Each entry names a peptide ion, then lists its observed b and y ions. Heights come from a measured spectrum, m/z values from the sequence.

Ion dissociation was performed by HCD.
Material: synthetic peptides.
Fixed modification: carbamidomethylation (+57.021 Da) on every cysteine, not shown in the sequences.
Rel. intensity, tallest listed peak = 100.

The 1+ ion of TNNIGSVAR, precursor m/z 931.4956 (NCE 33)
175.119 [100] (y1), 216.098 [56] (b2)
330.141 [65] (b3), 345.224 [14] (y3)
489.278 [23] (y5), 602.362 [17] (y6)
830.448 [21] (y8)

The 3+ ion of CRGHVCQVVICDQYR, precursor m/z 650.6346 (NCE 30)
175.119 [4] (y1), 256.113 [4] (b4^2)
305.648 [8] (b5^2), 371.153 [3] (y5^2)
385.663 [28] (b6^2), 427.695 [2] (y6^2)
449.692 [100] (b7^2), 466.241 [16] (y3)
477.229 [3] (y7^2), 499.226 [68] (b8^2)
511.219 [29] (b4), 548.761 [21] (b9^2)
581.268 [10] (y4), 605.303 [7] (b10^2)
610.288 [28] (b5), 741.298 [53] (y5)
770.318 [10] (b6), 854.383 [75] (y6)
898.377 [8] (b7), 953.451 [80] (y7)
997.445 [6] (b8), 1052.519 [21] (y8)
1096.514 [3] (b9), 1180.578 [8] (y9)
1340.609 [2] (y10)

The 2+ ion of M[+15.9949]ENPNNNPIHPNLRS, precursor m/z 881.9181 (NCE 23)
262.151 [4] (y2), 277.085 [11] (b2)
391.128 [12] (b3), 586.331 [100] (y5)
686.858 [26] (y12^2), 716.267 [6] (b6)
723.390 [31] (y6), 743.879 [28] (y13^2)
808.400 [4] (y14^2), 829.397 [15] (b14^2)
830.310 [13] (b7), 933.526 [25] (y8)
1040.447 [10] (b9), 1047.569 [9] (y9)
1177.505 [48] (b10), 1372.708 [10] (y12)

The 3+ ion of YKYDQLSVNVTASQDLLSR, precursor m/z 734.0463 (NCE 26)
175.119 [9] (y1), 262.151 [21] (y2)
292.166 [16] (b2), 366.206 [4] (y6^2)
375.235 [19] (y3), 409.722 [11] (y7^2)
445.241 [4] (y8^2), 449.719 [2] (b7^2)
455.229 [2] (b3), 488.319 [20] (y4)
495.764 [15] (y9^2), 499.253 [2] (b8^2)
545.299 [5] (y10^2), 556.275 [23] (b9^2)
570.256 [6] (b4), 602.320 [3] (y11^2)
603.346 [39] (y5), 605.809 [19] (b10^2)
656.333 [19] (b11^2), 691.851 [8] (b12^2)
698.314 [10] (b5), 731.405 [31] (y6)
735.367 [34] (b13^2), 799.396 [3] (b14^2)
811.398 [16] (b6), 818.437 [100] (y7)
856.910 [6] (b15^2), 889.474 [84] (y8)
898.430 [14] (b7), 913.452 [3] (b16^2)
990.521 [97] (y9), 997.499 [17] (b8)
1089.590 [9] (y10), 1111.542 [28] (b9)
1203.633 [9] (y11), 1210.610 [15] (b10)
1311.658 [5] (b11), 1382.695 [4] (b12)

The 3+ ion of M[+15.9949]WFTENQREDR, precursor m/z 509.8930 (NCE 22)
175.119 [3] (y1), 290.146 [3] (y2)
334.122 [12] (b2), 409.199 [3] (y6^2)
473.720 [5] (y7^2), 481.190 [6] (b3)
524.244 [43] (y8^2), 597.779 [100] (y9^2)
619.767 [1] (b9^2), 677.280 [1] (b10^2)
690.818 [20] (y10^2)

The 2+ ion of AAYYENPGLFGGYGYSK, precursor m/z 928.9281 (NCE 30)
143.081 [4] (b2), 147.113 [3] (y1)
234.145 [17] (y2), 306.145 [41] (b3)
397.208 [8] (y3), 454.230 [19] (y4)
469.208 [6] (b4), 573.285 [8] (y11^2)
598.251 [7] (b5), 617.293 [14] (y5)
630.306 [1] (y12^2), 674.314 [16] (y6)
712.294 [5] (b6), 731.336 [44] (y7)
878.404 [39] (y8), 979.452 [1] (b9)
991.488 [11] (y9), 1048.510 [16] (y10)
1145.563 [100] (y11), 1259.605 [18] (y12)
1388.648 [10] (y13), 1551.711 [2] (y14)

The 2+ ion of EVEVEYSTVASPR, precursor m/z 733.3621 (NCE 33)
175.119 [10] (y1), 229.118 [59] (b2)
272.172 [21] (y2), 358.161 [55] (b3)
359.198 [25] (y7^2), 359.204 [25] (y3)
430.241 [33] (y4), 457.229 [10] (b4)
529.309 [21] (y5), 586.272 [6] (b5)
630.357 [27] (y6), 717.389 [69] (y7)
749.335 [2] (b6), 880.452 [93] (y8)
1009.495 [100] (y9), 1108.563 [44] (y10)
1194.552 [1] (b11), 1237.606 [33] (y11)

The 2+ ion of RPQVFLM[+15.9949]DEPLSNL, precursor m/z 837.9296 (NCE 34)
132.102 [2] (y1), 246.145 [14] (y2)
254.161 [10] (b2), 333.177 [10] (y3)
382.220 [6] (b3), 444.742 [10] (b7^2)
446.261 [1] (y4), 481.288 [18] (b4)
502.255 [13] (b8^2), 543.314 [26] (y5)
566.776 [14] (b9^2), 615.303 [9] (b10^2)
628.357 [20] (b5), 671.845 [1] (b11^2)
672.356 [1] (y6), 715.361 [1] (b12^2)
741.441 [35] (b6), 888.476 [29] (b7)
1003.503 [38] (b8), 1132.546 [100] (b9)
1342.682 [12] (b11), 1429.714 [5] (b12)

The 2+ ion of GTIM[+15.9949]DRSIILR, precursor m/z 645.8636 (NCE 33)
159.076 [6] (b2), 175.119 [100] (y1)
288.203 [12] (y2), 379.256 [67] (y6^2)
436.769 [8] (y7^2), 514.371 [6] (y4)
601.403 [13] (y5), 617.353 [11] (y10^2)
890.440 [13] (b8), 1003.524 [18] (b9)